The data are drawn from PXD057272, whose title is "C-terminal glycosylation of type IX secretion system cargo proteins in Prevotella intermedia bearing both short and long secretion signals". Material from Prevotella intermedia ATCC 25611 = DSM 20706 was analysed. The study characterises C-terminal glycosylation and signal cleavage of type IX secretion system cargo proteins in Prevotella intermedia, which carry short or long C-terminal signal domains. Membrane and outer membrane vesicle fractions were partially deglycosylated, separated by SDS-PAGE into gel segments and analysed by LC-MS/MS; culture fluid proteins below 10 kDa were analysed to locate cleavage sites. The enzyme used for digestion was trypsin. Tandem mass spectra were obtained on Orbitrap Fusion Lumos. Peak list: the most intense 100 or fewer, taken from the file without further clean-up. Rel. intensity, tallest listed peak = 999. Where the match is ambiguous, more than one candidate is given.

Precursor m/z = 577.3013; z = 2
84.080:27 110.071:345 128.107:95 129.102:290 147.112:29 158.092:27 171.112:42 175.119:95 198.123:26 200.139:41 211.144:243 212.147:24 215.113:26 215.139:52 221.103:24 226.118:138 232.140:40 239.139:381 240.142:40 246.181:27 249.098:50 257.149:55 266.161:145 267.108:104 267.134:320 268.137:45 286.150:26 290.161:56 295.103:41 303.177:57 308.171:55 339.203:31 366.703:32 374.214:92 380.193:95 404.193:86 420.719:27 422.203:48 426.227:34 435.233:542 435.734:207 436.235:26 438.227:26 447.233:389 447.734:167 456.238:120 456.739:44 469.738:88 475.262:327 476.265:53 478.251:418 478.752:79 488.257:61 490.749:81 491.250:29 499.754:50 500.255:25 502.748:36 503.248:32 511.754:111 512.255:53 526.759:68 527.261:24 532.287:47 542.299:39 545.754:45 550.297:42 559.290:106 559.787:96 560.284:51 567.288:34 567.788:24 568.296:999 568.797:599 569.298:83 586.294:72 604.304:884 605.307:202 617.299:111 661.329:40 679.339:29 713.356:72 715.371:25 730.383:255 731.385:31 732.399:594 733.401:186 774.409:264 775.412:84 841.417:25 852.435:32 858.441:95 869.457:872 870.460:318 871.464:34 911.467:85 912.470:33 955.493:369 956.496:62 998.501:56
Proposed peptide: [Acetyl]-LEHKETAAGR (likely, 80%)
Ions assigned:
- 175.119: y1 +R
- 232.140: y2 +G
- 303.177: y3 +A
- 374.214: y4 +A
- 475.262: y5 +T
- 604.304: y6 +E
- 732.399: y7 +K
- 366.703: y7 2+
- 869.457: y8 +H
- 435.233: y8 2+
- 998.501: y9 +E
- 499.754: y9 2+
- 422.203: b3 +[Acetyl]-LEH
- 550.297: b4 +K
- 679.339: b5 +E
- 158.092: y1-NH3
- 215.113: y2-NH3
- 286.150: y3-NH3
- 586.294: y6-H2O
- 715.371: y7-NH3
- 852.435: y8-NH3
- 426.227: y8-H2O 2+
- 490.749: y9-H2O 2+
- 267.134: b2-H2O
- 404.193: b3-H2O
- 532.287: b4-H2O
- 661.329: b5-H2O
- 128.107: a1
- 257.149: a2
- 568.296: prec-H2O 2+
- 249.098: int. EH-H2O
- 266.161: int. HK
- 267.108: int. EH
- 84.080: imm. K-NH3
- 110.071: imm. H
- 268.137: b2-H2O M+1
- 435.734: y8 2+ M+1
- 436.235: y8 2+ M+2
- 476.265: y5 M+1
- 491.250: y9-H2O 2+ M+1
- 500.255: y9 2+ M+1
- 568.797: prec-H2O 2+ M+1
- 569.298: prec-H2O 2+ M+2
- 605.307: y6 M+1
- 733.401: y7 M+1
- 870.460: y8 M+1
- 871.464: y8 M+2